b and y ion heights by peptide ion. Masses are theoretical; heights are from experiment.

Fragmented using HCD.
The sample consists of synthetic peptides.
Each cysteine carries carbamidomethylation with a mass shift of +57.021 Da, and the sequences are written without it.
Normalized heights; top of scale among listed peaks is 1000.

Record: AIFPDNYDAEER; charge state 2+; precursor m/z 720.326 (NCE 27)
[175.119,28] (y(1)+)
[185.128,354] (b(2)+)
[304.162,67] (y(2)+)
[332.197,88] (b(3)+)
[429.250,3] (b(4)+)
[433.204,23] (y(3)+)
[504.241,81] (y(4)+)
[554.731,1000] (y(9)++)
[619.268,107] (y(5)+)
[628.265,896] (y(10)++)
[782.332,61] (y(6)+)
[821.383,3] (b(7)+)
[896.374,111] (y(7)+)
[1011.401,105] (y(8)+)
[1108.454,744] (y(9)+)
[1255.523,107] (y(10)+)

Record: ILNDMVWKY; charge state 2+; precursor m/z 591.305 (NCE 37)
[182.081,147] (y(1)+)
[227.175,469] (b(2)+)
[310.176,1000] (y(2)+)
[341.218,58] (b(3)+)
[456.245,107] (b(4)+)
[496.255,722] (y(3)+)
[587.286,30] (b(5)+)
[595.324,140] (y(4)+)
[686.354,23] (b(6)+)
[726.364,97] (y(5)+)
[841.391,91] (y(6)+)
[955.434,269] (y(7)+)
[1068.518,120] (y(8)+)

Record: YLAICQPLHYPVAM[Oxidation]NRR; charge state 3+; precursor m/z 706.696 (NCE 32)
[175.119,357] (y(1)+)
[277.155,1000] (b(2)+)
[348.192,719] (b(3)+)
[430.232,67] (y(7)++)
[461.276,20] (b(4)+)
[511.764,51] (y(8)++)
[580.293,111] (y(9)++)
[636.835,29] (y(10)++)
[663.336,44] (y(5)+)
[685.362,818] (y(11)++)
[749.391,177] (y(12)++)
[762.404,33] (y(6)+)
[829.406,798] (y(13)++)
[846.418,57] (b(7)+)
[859.457,77] (y(7)+)
[885.948,349] (y(14)++)
[921.467,767] (y(15)++)
[959.502,30] (b(8)+)
[978.009,80] (y(16)++)
[1096.561,37] (b(9)+)

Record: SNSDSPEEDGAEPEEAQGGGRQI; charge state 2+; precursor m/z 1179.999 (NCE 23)
[202.082,24] (b(2)+)
[260.160,17] (y(2)+)
[289.114,8] (b(3)+)
[404.141,25] (b(4)+)
[416.262,25] (y(3)+)
[473.283,45] (y(4)+)
[491.173,78] (b(5)+)
[530.305,60] (y(5)+)
[587.326,280] (y(6)+)
[588.226,8] (b(6)+)
[715.385,152] (y(7)+)
[717.269,52] (b(7)+)
[786.422,162] (y(8)+)
[846.311,70] (b(8)+)
[915.464,96] (y(9)+)
[934.917,337] (y(18)++)
[961.338,94] (b(9)+)
[978.432,130] (y(19)++)
[1018.360,23] (b(10)+)
[1035.946,10] (y(20)++)
[1044.507,17] (y(10)+)
[1050.423,32] (b(21)++)
[1079.462,60] (y(21)++)
[1089.397,88] (b(11)+)
[1114.452,32] (b(22)++)
[1141.560,1000] (y(11)+)
[1218.439,342] (b(12)+)
[1270.602,178] (y(12)+)
[1341.639,34] (y(13)+)
[1398.661,160] (y(14)+)
[1444.535,8] (b(14)+)
[1513.688,98] (y(15)+)
[1573.577,28] (b(15)+)
[1642.730,40] (y(16)+)
[1644.614,18] (b(16)+)
[1772.673,29] (b(17)+)
[1829.694,9] (b(18)+)
[1868.826,48] (y(18)+)
[1955.858,13] (y(19)+)

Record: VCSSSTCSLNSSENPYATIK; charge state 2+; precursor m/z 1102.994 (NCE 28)
[147.113,104] (y(1)+)
[260.106,535] (b(2)+)
[260.197,158] (y(2)+)
[347.138,195] (b(3)+)
[361.245,422] (y(3)+)
[432.282,242] (y(4)+)
[692.398,1000] (y(6)+)
[806.441,394] (y(7)+)
[935.483,163] (y(8)+)
[1022.515,398] (y(9)+)
[1109.547,561] (y(10)+)
[1223.590,836] (y(11)+)
[1336.674,328] (y(12)+)
[1423.706,371] (y(13)+)
[1583.737,324] (y(14)+)
[1684.785,204] (y(15)+)

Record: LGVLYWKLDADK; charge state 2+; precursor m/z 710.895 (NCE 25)
[147.113,290] (y(1)+)
[171.113,115] (b(2)+)
[262.140,151] (y(2)+)
[270.181,1000] (b(3)+)
[333.177,434] (y(3)+)
[383.265,293] (b(4)+)
[438.235,23] (y(7)++)
[448.204,192] (y(4)+)
[519.766,128] (y(8)++)
[546.329,235] (b(5)+)
[561.288,281] (y(5)+)
[576.308,809] (y(9)++)
[625.843,384] (y(10)++)
[637.843,21] (b(11)++)
[654.353,533] (y(11)++)
[689.383,461] (y(6)+)
[732.408,140] (b(6)+)
[860.503,54] (b(7)+)
[875.462,818] (y(7)+)
[973.587,89] (b(8)+)
[1038.526,923] (y(8)+)
[1088.614,233] (b(9)+)
[1151.609,320] (y(9)+)
[1159.651,64] (b(10)+)
[1250.678,21] (y(10)+)
[1274.678,156] (b(11)+)
[1307.699,40] (y(11)+)

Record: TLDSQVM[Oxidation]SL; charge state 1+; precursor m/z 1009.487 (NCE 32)
[215.139,872] (b(2)+)
[219.134,124] (y(2)+)
[330.166,920] (b(3)+)
[366.169,800] (y(3)+)
[417.198,500] (b(4)+)
[465.238,400] (y(4)+)
[545.257,1000] (b(5)+)
[644.325,794] (b(6)+)
[791.360,92] (b(7)+)

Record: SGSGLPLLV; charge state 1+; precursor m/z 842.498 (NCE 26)
[145.061,1] (b(2)+)
[231.170,64] (y(2)+)
[232.093,3] (b(3)+)
[289.114,27] (b(4)+)
[344.254,11] (y(3)+)
[402.198,140] (b(5)+)
[441.307,1000] (y(4)+)
[499.251,50] (b(6)+)
[554.391,19] (y(5)+)
[611.413,5] (y(6)+)
[612.335,198] (b(7)+)
[698.445,8] (y(7)+)
[725.419,225] (b(8)+)
[755.466,1] (y(8)+)

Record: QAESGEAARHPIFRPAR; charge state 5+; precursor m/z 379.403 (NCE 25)
[175.119,67] (y(1)+)
[200.103,24] (b(2)+)
[286.177,1000] (y(7)+++)
[323.693,330] (y(5)++)
[343.209,56] (y(3)+)
[380.235,315] (y(6)++)
[407.576,221] (y(10)+++)
[428.761,555] (y(7)++)
[431.255,726] (y(11)+++)
[474.269,267] (y(12)+++)
[493.276,598] (y(13)+++)
[497.291,36] (y(8)++)
[522.287,801] (y(14)+++)
[565.301,236] (y(15)+++)

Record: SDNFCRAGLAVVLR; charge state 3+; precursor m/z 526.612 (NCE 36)
[175.119,423] (y(1)+)
[203.066,302] (b(2)+)
[243.674,12] (y(4)++)
[288.203,184] (y(2)+)
[317.109,81] (b(3)+)
[387.271,515] (y(3)+)
[390.658,8] (b(6)++)
[454.688,7] (b(8)++)
[477.814,173] (y(9)++)
[486.340,477] (y(4)+)
[511.230,7] (b(9)++)
[557.377,709] (y(5)+)
[557.829,721] (y(10)++)
[631.364,741] (y(11)++)
[670.461,115] (y(6)+)
[688.385,1000] (y(12)++)
[727.482,240] (y(7)+)
[745.898,213] (y(13)++)
[780.309,32] (b(6)+)
[798.520,224] (y(8)+)
[851.346,11] (b(7)+)
[908.368,170] (b(8)+)
[1021.452,44] (b(9)+)
[1092.489,32] (b(10)+)

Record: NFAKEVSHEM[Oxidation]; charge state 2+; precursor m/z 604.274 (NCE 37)
[166.053,286] (y(1)+)
[262.119,1000] (b(2)+)
[295.096,215] (y(2)+)
[333.156,562] (b(3)+)
[432.155,622] (y(3)+)
[438.200,194] (y(7)++)
[457.230,143] (b(8)++)
[461.251,29] (b(4)+)
[473.719,193] (y(8)++)
[519.187,669] (y(4)+)
[521.751,70] (b(9)++)
[547.253,98] (y(9)++)
[590.293,163] (b(5)+)
[618.255,383] (y(5)+)
[689.362,78] (b(6)+)
[747.298,602] (y(6)+)
[776.394,143] (b(7)+)
[875.393,365] (y(7)+)
[913.453,56] (b(8)+)
[946.430,413] (y(8)+)
[1093.498,17] (y(9)+)

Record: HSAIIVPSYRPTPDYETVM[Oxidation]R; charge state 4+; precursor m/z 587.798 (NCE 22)
[175.119,5] (y(1)+)
[211.115,5] (y(3)++)
[225.098,5] (b(2)+)
[261.639,21] (y(4)++)
[296.135,11] (b(3)+)
[311.190,69] (b(6)++)
[322.154,27] (y(2)+)
[407.692,23] (y(6)++)
[409.219,100] (b(4)+)
[421.223,42] (y(3)+)
[513.732,7] (y(8)++)
[522.303,571] (b(5)+)
[576.607,623] (y(14)+++)
[609.630,34] (y(15)+++)
[609.641,34] (b(16)+++)
[621.372,267] (b(6)+)
[643.323,8] (b(17)+++)
[651.313,54] (y(5)+)
[661.864,53] (b(12)++)
[767.904,187] (b(14)++)
[772.364,18] (y(12)++)
[814.376,22] (y(6)+)
[815.880,42] (y(13)++)
[849.436,107] (b(15)++)
[864.406,1000] (y(14)++)
[913.941,58] (y(15)++)
[913.957,58] (b(16)++)

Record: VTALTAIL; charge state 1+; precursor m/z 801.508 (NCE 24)
[201.123,3] (b(2)+)
[245.186,23] (y(2)+)
[272.160,34] (b(3)+)
[316.223,6] (y(3)+)
[385.245,103] (b(4)+)
[417.271,79] (y(4)+)
[486.292,128] (b(5)+)
[530.355,34] (y(5)+)
[557.329,1000] (b(6)+)
[601.392,27] (y(6)+)
[670.413,876] (b(7)+)

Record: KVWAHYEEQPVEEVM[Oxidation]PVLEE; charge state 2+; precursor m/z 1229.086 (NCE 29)
[148.060,13] (y(1)+)
[277.103,35] (y(2)+)
[390.187,161] (y(3)+)
[414.250,34] (b(3)+)
[485.287,29] (b(4)+)
[489.255,20] (y(4)+)
[586.308,1000] (y(5)+)
[622.346,98] (b(5)+)
[634.807,31] (b(10)++)
[684.341,53] (b(11)++)
[733.344,217] (y(6)+)
[748.862,88] (b(12)++)
[785.409,114] (b(6)+)
[813.383,293] (b(13)++)
[832.412,25] (y(7)+)
[862.918,256] (b(14)++)
[914.452,81] (b(7)+)
[936.435,466] (b(15)++)
[984.962,73] (b(16)++)
[1034.496,246] (b(17)++)
[1043.495,115] (b(8)+)
[1091.038,148] (b(18)++)
[1155.559,121] (b(19)++)
[1171.553,417] (b(9)+)
[1268.606,27] (b(10)+)
[1286.618,48] (y(11)+)
[1367.674,80] (b(11)+)
[1496.717,33] (b(12)+)